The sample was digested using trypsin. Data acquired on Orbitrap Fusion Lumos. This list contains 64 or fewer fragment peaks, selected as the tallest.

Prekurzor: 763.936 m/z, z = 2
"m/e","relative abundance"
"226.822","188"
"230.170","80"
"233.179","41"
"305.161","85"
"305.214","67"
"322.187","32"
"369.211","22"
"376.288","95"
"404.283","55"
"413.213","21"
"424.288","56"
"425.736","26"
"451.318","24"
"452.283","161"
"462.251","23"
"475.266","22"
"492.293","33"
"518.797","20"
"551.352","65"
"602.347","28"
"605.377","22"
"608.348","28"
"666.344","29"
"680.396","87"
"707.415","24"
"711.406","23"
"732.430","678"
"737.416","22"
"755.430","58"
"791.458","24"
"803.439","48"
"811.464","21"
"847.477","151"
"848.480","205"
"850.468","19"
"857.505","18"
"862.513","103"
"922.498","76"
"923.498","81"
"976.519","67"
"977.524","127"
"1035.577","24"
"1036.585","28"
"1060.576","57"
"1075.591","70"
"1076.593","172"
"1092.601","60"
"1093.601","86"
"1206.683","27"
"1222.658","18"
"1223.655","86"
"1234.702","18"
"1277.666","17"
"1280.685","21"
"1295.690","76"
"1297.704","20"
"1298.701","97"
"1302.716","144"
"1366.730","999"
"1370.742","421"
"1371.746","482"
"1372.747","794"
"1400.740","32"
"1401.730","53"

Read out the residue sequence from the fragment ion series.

The neutral mass calculated from the precursor m/z 763.936 and charge 2+ is 1525.857 Da.

y ladder, starting at 19.018 for water plus a proton, read from the C-terminus:
y2 322.187: +303.169 = possibly F + R (order not shown)
y4 492.293: +170.106 = possibly A + V, or G + L/I (order not shown)
y5 605.377: +113.084 = L/I
y? 847.477: +242.100 = possibly N + Q (order not shown)
y? 976.519: +129.042 = E
y? 1075.591: +99.072 = V
The gap from the last y ion to the whole peptide (MH+) is 451.27, which corresponds to F with the terminal +304.21

From a start of one proton (1.007), the b ions read from the N-terminal end:
b1 452.283: +451.276 = F with the terminal +304.21
b2 551.352: +99.069 = V
b3 680.396: +129.044 = E
b4 737.416: +57.020 = G
b6 922.498: +185.082 = possibly A + N, or G + Q (order not shown)
b7 1035.577: +113.079 = L/I
b8 1092.601: +57.024 = G
The whole peptide (MH+ - H2O) lies 416.25 above the last b ion, matching a gap (residues unknown)

Between the cleavages of b 1092.601 and y 322.187, by the precursor mass: 113.08 = L/I

Putting the steps together: [TMTpro]-FVEG[gap 185.082]LGL[gap 303.169]. This is not a full sequence. Each L may be isoleucine.

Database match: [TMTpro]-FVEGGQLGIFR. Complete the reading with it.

The gap of 185.082 is GQ, calculated 185.080.
The gap of 303.169 is FR, calculated 303.170.
The peptide's calculated mass is 1525.858 Da.

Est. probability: 0.99
Peak identities:
322.187,y2
492.293,y4
605.377,y5
847.477,y8
976.519,y9
1075.591,y10
452.283,b1
551.352,b2
680.396,b3
737.416,b4
922.498,b6
1035.577,b7
1092.601,b8
305.161,y2-NH3
475.266,y4-NH3
424.288,a1
755.430,prec-NH3^2+
305.214,cleaved tag
923.498,b6 iso1
1036.585,b7 iso1